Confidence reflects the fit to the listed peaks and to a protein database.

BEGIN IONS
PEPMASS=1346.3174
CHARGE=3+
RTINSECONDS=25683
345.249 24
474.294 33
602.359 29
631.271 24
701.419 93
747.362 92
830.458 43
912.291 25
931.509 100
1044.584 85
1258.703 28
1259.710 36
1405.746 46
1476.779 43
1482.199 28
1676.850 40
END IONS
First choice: YNQEIVVQTPENDESVTEDGIEAAFDVLTEVQEVVK, very likely
Modifications: none; Elemental formula: C175H274N42O67; Calculated monoisotopic mass: 4035.9324 Da; Matched intensity: 93%; Protein match: Beta'-coat protein (TRIADDRAFT_26362, B3RZB7); Location: 489-524; Observed mass: 4035.930 Da
Peak annotations: y3+ 345.25 | y4+ 474.29 | y5+ 602.36 | b5-NH3+ 631.27 | y6+ 701.42 | b6+ 747.36 | y7+ 830.46 | y8+ 931.51 | y9+ 1044.58 | y11+ 1258.70 | y11+ isotope 1259.71 | y12+ 1405.75 | y13+ 1476.78 | y15+ 1676.85

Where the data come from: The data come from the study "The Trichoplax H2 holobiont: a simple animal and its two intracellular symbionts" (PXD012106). The biological material was derived from Trichoplax sp. H2. Conditions of this sample: material: whole animals. Proteins were digested with trypsin. Run on Q Exactive, fragmented with HCD.